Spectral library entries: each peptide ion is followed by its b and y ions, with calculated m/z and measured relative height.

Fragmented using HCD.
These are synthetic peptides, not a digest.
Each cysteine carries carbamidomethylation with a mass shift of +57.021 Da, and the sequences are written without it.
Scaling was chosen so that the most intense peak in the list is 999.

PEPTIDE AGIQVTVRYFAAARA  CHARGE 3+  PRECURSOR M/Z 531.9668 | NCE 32
129.0659 | 21 [b_2]
242.1499 | 114 [b_3]
246.1561 | 9 [y_2]
317.1932 | 10 [y_3]
370.2085 | 32 [b_4]
388.2303 | 41 [y_4]
413.2507 | 8 [b_8^2+]
459.2674 | 77 [y_5]
463.2538 | 48 [y_8^2+]
469.2769 | 12 [b_5]
512.7880 | 73 [y_9^2+]
563.3118 | 467 [y_10^2+]
568.3166 | 12 [b_10^2+]
603.8351 | 12 [b_11^2+]
606.3358 | 33 [y_6]
612.8460 | 689 [y_11^2+]
639.3537 | 7 [b_12^2+]
676.8753 | 999 [y_12^2+]
733.4174 | 73 [y_13^2+]
761.9281 | 155 [y_14^2+]
769.3992 | 35 [y_7]

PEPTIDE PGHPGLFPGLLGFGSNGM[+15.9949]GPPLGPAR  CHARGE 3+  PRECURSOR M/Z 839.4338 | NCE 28
155.0815 | 113 [b_2]
175.1190 | 274 [y_1]
292.1404 | 171 [b_3]
343.2088 | 353 [y_3]
354.2136 | 305 [y_7^2+]
400.2303 | 819 [y_4]
456.2420 | 159 [y_9^2+]
487.2664 | 311 [b_10^2+]
541.7742 | 158 [y_11^2+]
543.8083 | 118 [b_11^2+]
559.2987 | 462 [b_6]
572.3191 | 479 [b_12^2+]
610.3671 | 146 [y_6]
613.8010 | 157 [y_13^2+]
645.8533 | 620 [b_13^2+]
706.3671 | 665 [b_7]
715.8459 | 175 [y_15^2+]
764.4413 | 999 [y_8]
772.3879 | 160 [y_16^2+]
774.9016 | 185 [b_16^2+]
803.4122 | 185 [b_17^2+]
803.4199 | 185 [b_8]
857.4407 | 158 [y_18^2+]
860.4413 | 214 [b_9]
876.9299 | 256 [b_18^2+]
905.9670 | 447 [y_19^2+]
911.4767 | 148 [y_9]
968.4982 | 293 [y_10]
973.5254 | 465 [b_10]
1082.5411 | 315 [y_11]
1086.6095 | 307 [b_11]
1143.6310 | 203 [b_12]
1169.5731 | 230 [y_12]
1226.5946 | 263 [y_13]
1290.6993 | 448 [b_13]

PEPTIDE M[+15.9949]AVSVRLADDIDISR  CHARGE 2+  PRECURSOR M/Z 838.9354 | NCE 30
175.1190 | 235 [y_1]
219.0798 | 55 [b_2]
262.1510 | 80 [y_2]
318.1482 | 106 [b_3]
375.2350 | 999 [y_3]
490.2620 | 57 [y_4]
537.7661 | 20 [b_10^2+]
587.3148 | 18 [y_10^2+]
603.3461 | 641 [y_5]
636.8489 | 43 [y_11^2+]
651.8215 | 79 [b_12^2+]
660.3497 | 34 [b_6]
680.3650 | 31 [y_12^2+]
718.3730 | 657 [y_6]
729.8992 | 25 [y_13^2+]
765.4177 | 101 [y_14^2+]
833.4000 | 79 [y_7]
844.4709 | 17 [b_8]
904.4371 | 111 [y_8]
959.4979 | 282 [b_9]
1017.5211 | 115 [y_9]
1074.5248 | 257 [b_10]
1187.6089 | 25 [b_11]
1302.6359 | 310 [b_12]
1415.7198 | 29 [b_13]
1502.7520 | 32 [b_14]

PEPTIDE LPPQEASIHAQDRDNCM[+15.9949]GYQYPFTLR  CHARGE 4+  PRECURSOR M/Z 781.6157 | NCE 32
175.1190 | 174 [y_1]
211.1441 | 690 [b_2]
288.2030 | 33 [y_2]
317.1896 | 231 [y_5^2+]
389.2507 | 66 [y_3]
398.7213 | 54 [y_6^2+]
487.2587 | 14 [b_9^2+]
536.3191 | 105 [y_4]
565.2980 | 20 [b_5]
633.3719 | 999 [y_5]
796.4352 | 380 [y_6]
853.7216 | 40 [y_21^3+]
896.7358 | 75 [y_22^3+]
918.9114 | 80 [y_14^2+]
924.4938 | 271 [y_7]
939.4220 | 136 [y_23^3+]
971.7729 | 913 [y_24^3+]
976.4249 | 42 [y_15^2+]
1040.4542 | 114 [y_16^2+]
1075.9728 | 239 [y_17^2+]
1087.5571 | 49 [y_8]
1144.5022 | 237 [y_18^2+]
1201.0442 | 49 [y_19^2+]
1244.5603 | 74 [y_20^2+]
1280.0789 | 97 [y_21^2+]
1344.6001 | 116 [y_22^2+]
1565.6875 | 19 [y_12]

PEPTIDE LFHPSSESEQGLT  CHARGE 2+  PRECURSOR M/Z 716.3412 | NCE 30
120.0655 | 184 [y_1]
233.1496 | 165 [y_2]
261.1598 | 18 [b_2]
290.1711 | 35 [y_3]
398.2187 | 537 [b_3]
399.6927 | 19 [b_7^2+]
418.2296 | 59 [y_4]
443.2087 | 31 [b_8^2+]
495.2714 | 10 [b_4]
507.7300 | 122 [b_9^2+]
571.7593 | 141 [b_10^2+]
586.2650 | 55 [y_11^2+]
600.2700 | 528 [b_11^2+]
634.3043 | 91 [y_6]
656.8120 | 46 [b_12^2+]
669.3355 | 43 [b_6]
798.3781 | 200 [b_7]
885.4101 | 149 [b_8]
1014.4527 | 305 [b_9]
1034.4636 | 23 [y_10]
1142.5112 | 275 [b_10]
1171.5226 | 48 [y_11]
1199.5327 | 999 [b_11]
1312.6168 | 40 [b_12]

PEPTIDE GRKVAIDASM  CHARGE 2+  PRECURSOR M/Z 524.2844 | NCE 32
150.0583 | 755 [y_1]
214.1299 | 41 [b_2]
237.0903 | 961 [y_2]
256.6688 | 19 [b_5^2+]
308.1275 | 39 [y_3]
313.2108 | 89 [b_6^2+]
342.2248 | 45 [b_3]
370.7243 | 304 [b_7^2+]
406.2429 | 240 [b_8^2+]
423.1544 | 37 [y_4]
441.2932 | 88 [b_4]
449.7589 | 255 [b_9^2+]
512.3303 | 278 [b_5]
625.4144 | 547 [b_6]
740.4413 | 999 [b_7]
811.4785 | 659 [b_8]
898.5105 | 305 [b_9]

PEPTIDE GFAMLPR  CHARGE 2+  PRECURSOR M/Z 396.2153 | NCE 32
175.1190 | 142 [y_1]
205.0972 | 364 [b_2]
258.6518 | 4 [y_4^2+]
272.1717 | 260 [y_2]
276.1343 | 113 [b_3]
385.2558 | 293 [y_3]
516.2963 | 483 [y_4]
587.3334 | 999 [y_5]
734.4018 | 2 [y_6]

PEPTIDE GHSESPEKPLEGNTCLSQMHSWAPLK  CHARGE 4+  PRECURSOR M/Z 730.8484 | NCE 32
147.1128 | 348 [y_1]
195.0876 | 999 [b_2]
260.1969 | 72 [y_2]
282.1197 | 200 [b_3]
357.2496 | 532 [y_3]
411.1623 | 111 [b_4]
419.7321 | 102 [y_7^2+]
428.2867 | 146 [y_4]
485.2524 | 19 [y_8^2+]
488.5636 | 35 [b_14^3+]
498.1943 | 222 [b_5]
531.7643 | 34 [b_10^2+]
549.2817 | 20 [y_9^2+]
592.7977 | 61 [y_10^2+]
596.2856 | 46 [b_11^2+]
614.3661 | 87 [y_5]
620.2906 | 14 [y_16^3+]
624.7964 | 19 [b_12^2+]
649.3397 | 51 [y_11^2+]
681.8179 | 33 [b_13^2+]
690.3363 | 202 [y_18^3+]
701.3981 | 204 [y_6]
724.2897 | 202 [b_7]
729.3550 | 68 [y_12^2+]
732.3417 | 51 [b_14^2+]
733.0346 | 35 [y_19^3+]
740.6651 | 23 [b_20^3+]
769.6758 | 39 [b_21^3+]
779.8789 | 68 [y_13^2+]
808.3997 | 46 [y_21^3+]
812.3570 | 45 [b_15^2+]
831.7023 | 17 [b_22^3+]
836.9003 | 33 [y_14^2+]
837.4104 | 150 [y_22^3+]
838.4570 | 266 [y_7]
852.3846 | 107 [b_8]
865.4111 | 131 [y_15^2+]
868.8990 | 145 [b_16^2+]
880.4246 | 45 [y_23^3+]
909.4352 | 131 [y_24^3+]
912.4150 | 36 [b_17^2+]
929.9324 | 121 [y_16^2+]
969.4975 | 125 [y_8]
976.4443 | 36 [b_18^2+]
986.4744 | 75 [y_17^2+]
1035.0007 | 255 [y_18^2+]
1062.5215 | 23 [b_10]
1097.5560 | 61 [y_9]
1163.5696 | 16 [y_20^2+]
1184.5881 | 159 [y_10]
1282.5682 | 18 [b_23^2+]
1297.6721 | 46 [y_11]
1457.7028 | 33 [y_12]
1558.7505 | 18 [y_13]

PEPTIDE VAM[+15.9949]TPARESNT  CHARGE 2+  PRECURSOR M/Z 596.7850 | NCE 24
120.0655 | 57 [y_1]
171.1128 | 200 [b_2]
234.1084 | 124 [y_2]
318.1482 | 343 [b_3]
321.1405 | 37 [y_3]
387.6907 | 36 [y_7^2+]
419.1959 | 441 [b_4]
436.7184 | 9 [b_8^2+]
438.2145 | 11 [y_8^2+]
450.1831 | 34 [y_4]
480.2344 | 60 [b_9^2+]
511.7322 | 598 [y_9^2+]
516.2487 | 12 [b_5]
537.2559 | 474 [b_10^2+]
547.2507 | 242 [y_10^2+]
587.2858 | 37 [b_6]
606.2842 | 64 [y_5]
677.3213 | 44 [y_6]
743.3868 | 58 [b_7]
774.3741 | 999 [y_7]
872.4294 | 64 [b_8]
875.4218 | 492 [y_8]
959.4615 | 139 [b_9]
1022.4572 | 155 [y_9]
1073.5044 | 50 [b_10]
1093.4943 | 56 [y_10]

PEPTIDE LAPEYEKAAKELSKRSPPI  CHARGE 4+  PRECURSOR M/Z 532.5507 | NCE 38
132.1019 | 131 [y_1]
185.1284 | 637 [b_2]
229.1547 | 620 [y_2]
326.2074 | 532 [y_3]
392.7374 | 116 [y_7^2+]
413.2395 | 85 [y_4]
449.2794 | 175 [y_8^2+]
475.6243 | 55 [y_13^3+]
513.8007 | 114 [y_9^2+]
569.3406 | 237 [y_5]
572.9929 | 282 [y_15^3+]
577.8482 | 190 [y_10^2+]
613.3668 | 234 [y_11^2+]
616.0071 | 185 [y_16^3+]
648.3581 | 999 [y_17^3+]
648.8853 | 482 [y_12^2+]
672.0371 | 102 [y_18^3+]
672.3639 | 118 [b_12^2+]
697.4355 | 227 [y_6]
712.9328 | 541 [y_13^2+]
777.4541 | 335 [y_14^2+]
784.4676 | 638 [y_7]
858.9858 | 768 [y_15^2+]
897.5516 | 404 [y_8]
923.5071 | 500 [y_16^2+]
1026.5942 | 305 [y_9]
1154.6892 | 132 [y_10]
1225.7263 | 122 [y_11]
1296.7634 | 105 [y_12]